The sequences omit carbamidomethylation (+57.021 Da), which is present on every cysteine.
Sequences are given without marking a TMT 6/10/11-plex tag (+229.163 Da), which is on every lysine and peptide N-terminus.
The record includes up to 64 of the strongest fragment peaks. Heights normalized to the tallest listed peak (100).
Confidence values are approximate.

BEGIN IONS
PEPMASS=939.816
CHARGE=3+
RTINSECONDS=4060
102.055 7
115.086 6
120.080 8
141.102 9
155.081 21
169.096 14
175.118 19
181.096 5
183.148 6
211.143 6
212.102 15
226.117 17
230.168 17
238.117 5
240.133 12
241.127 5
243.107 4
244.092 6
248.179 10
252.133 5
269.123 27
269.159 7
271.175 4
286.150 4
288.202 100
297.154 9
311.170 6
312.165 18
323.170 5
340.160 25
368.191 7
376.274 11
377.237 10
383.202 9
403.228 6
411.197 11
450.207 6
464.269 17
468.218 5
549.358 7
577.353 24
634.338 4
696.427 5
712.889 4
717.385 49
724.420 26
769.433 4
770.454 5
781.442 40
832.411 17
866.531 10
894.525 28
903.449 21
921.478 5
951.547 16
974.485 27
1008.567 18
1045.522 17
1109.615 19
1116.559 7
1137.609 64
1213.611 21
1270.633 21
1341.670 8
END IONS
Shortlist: {"FSLFGLGGEPGGGAAGPAAAADGGTVDLR": "99%"}
PTMs: only the fixed ones; Bonds covered: 21 of 28; Source protein: Golgi-resident adenosine 3',5'-bisphosphate 3'-phosphatase (BPNT2, Q9NX62); Position in protein: 36-64
Explained peaks: imm(E) = 102.06 | imm(F) = 120.08 | PA-CO internal = 141.10 | PG internal = 155.08 | PA internal = 169.10 | y1 = 175.12 | PGG internal = 212.10 | AGP internal = 226.12 | cleaved tag = 230.17 | PAA internal = 240.13 | GGGA internal = 243.11 | GGE internal = 244.09 | PGGG internal = 269.12 | y2-NH3 = 271.18 | y2 = 288.20 | AAGP internal = 297.15 | PAAA internal = 311.17 | PGGGA internal = 340.16 | b1 = 377.24 | y3 = 403.23 | PGGGAA internal = 411.20 | b2 = 464.27 | a3 = 549.36 | b3 = 577.35 | a4 = 696.43 | y7 = 717.39 | b4 = 724.42 | b5 = 781.44 | y8 = 832.41 | a6 = 866.53 | b6 = 894.53 | y9 = 903.45 | b7 = 951.55 | y10 = 974.49 | b8 = 1008.57 | y11 = 1045.52 | a9 = 1109.62 | y12 = 1116.56 | b9 = 1137.61 | y13 = 1213.61 | y14 = 1270.63 | y15 = 1341.67

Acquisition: The sample analysed here came from Homo sapiens. Sample details: strain: A549; material: cells; time: 3 days after transfection; medium: DMEM with 10% fetal calf serum; mixed conditions: siControl and siKMT9alpha knock-down, 4 replicates each. Protease used: trypsin. Spectra were recorded on Q Exactive using HCD fragmentation.